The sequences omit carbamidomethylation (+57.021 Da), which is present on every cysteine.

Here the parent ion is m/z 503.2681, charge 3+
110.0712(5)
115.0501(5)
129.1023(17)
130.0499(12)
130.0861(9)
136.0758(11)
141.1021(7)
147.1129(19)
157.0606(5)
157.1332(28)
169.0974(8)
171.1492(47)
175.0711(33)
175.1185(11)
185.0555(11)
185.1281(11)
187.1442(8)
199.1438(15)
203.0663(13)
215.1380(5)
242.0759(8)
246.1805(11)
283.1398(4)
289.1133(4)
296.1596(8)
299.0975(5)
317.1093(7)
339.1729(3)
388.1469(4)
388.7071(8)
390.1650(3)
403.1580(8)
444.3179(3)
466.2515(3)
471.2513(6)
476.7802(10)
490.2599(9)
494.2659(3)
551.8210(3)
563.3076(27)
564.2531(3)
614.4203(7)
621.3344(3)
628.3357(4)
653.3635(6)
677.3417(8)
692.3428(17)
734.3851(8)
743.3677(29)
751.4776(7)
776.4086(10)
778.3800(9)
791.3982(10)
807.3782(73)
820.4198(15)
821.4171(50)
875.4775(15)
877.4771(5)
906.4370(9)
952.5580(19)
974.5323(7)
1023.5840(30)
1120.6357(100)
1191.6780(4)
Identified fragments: y1 (147.1129), y2 (246.1805), y4 (444.3179), y6 (614.4203), y7 (751.4776), y10 (952.5580), y10++ (476.7802), y11 (1023.5840), y12 (1120.6357), y13 (1191.6780), y15++ (653.3635), b2 (203.0663), b4 (317.1093), b5 (388.1469), y1-H2O (129.1023), y1-NH3 (130.0861), y12-H2O++ (551.8210), b2-H2O (185.0555), b3-H2O (242.0759), b4-H2O (299.0975), a2 (175.0711), a4 (289.1133), GGAP internal (283.1398), immonium H (110.0712)
Candidate sequences:
- DSGGAPAGGSHGIVVVK (prob. 99%)
Calculated monoisotopic mass: 1506.7791 Da
Precursor error: +2.3 ppm
Intensity explained: 39%
Bond coverage: 10 of 16
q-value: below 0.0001
Protein's organism: Sordaria macrospora
Neutral mass: 1506.782 Da
Order not shown by the fragments: D1-S2, G8-S10, G12-I13

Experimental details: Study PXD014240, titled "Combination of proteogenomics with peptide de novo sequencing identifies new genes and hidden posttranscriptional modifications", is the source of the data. organism=Sordaria macrospora. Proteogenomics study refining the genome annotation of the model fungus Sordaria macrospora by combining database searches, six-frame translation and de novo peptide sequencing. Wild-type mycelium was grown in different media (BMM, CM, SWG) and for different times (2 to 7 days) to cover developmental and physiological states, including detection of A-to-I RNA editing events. The sample: strain: R19027 (wild type); genotype: wild type; genome: PRJNA391581; material: mycelium; time: 7 days; medium: BMM liquid medium; method: trypsin digestion, pH 8. The proteins were cleaved with trypsin.